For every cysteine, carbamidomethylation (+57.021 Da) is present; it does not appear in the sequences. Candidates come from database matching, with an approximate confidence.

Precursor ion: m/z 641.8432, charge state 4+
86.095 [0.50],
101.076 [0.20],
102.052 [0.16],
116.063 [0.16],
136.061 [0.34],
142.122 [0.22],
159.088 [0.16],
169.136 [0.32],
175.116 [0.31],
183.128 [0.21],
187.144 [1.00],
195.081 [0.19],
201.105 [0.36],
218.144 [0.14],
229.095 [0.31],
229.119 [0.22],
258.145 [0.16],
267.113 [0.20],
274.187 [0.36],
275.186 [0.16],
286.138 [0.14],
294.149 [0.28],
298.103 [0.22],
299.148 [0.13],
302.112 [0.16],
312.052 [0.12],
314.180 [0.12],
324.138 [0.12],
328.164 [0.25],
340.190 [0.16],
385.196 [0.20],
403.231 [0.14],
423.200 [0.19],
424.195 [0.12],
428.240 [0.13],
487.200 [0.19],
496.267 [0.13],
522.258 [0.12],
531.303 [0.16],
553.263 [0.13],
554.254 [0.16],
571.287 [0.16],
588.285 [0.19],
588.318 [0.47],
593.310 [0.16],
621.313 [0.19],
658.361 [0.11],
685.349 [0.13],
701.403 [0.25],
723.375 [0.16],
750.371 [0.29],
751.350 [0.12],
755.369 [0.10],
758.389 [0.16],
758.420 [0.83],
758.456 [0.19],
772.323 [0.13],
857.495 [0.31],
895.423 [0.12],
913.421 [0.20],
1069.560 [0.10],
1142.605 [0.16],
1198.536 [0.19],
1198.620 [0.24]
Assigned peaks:
175.12 → y1
274.19 → y2
403.23 → y3
588.32 → y5
701.40 → y6
758.42 → y7
857.50 → y8
1142.61 → y11
571.29 → y5-17
758.39 → y14-18^2
187.14 → a2
286.14 → internal VGE
423.20 → internal VGHE
86.10 → imm(L/I)
Call: TIPVPMVVGHEYVGEVVGIGQEVR
Confidence: strong
Runners-up: n/a
Mods: none | Precursor error: -1.2 ppm | Intensity explained: 35% | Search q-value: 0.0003 | Source protein: L-threonine 3-dehydrogenase (tdh, A6TFL2) | Protein's organism: Klebsiella pneumoniae | Observed mass: 2563.344 Da | Residues the ladder does not order: T1-V13, G14-V16, G20-Q21

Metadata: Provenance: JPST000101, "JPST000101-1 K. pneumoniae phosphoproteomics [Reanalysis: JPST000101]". Sample source (organism): Klebsiella pneumoniae. Sample details: extract: phosphopeptide enrichment. The sample was digested using trypsin. Spectra from TripleTOF 5600.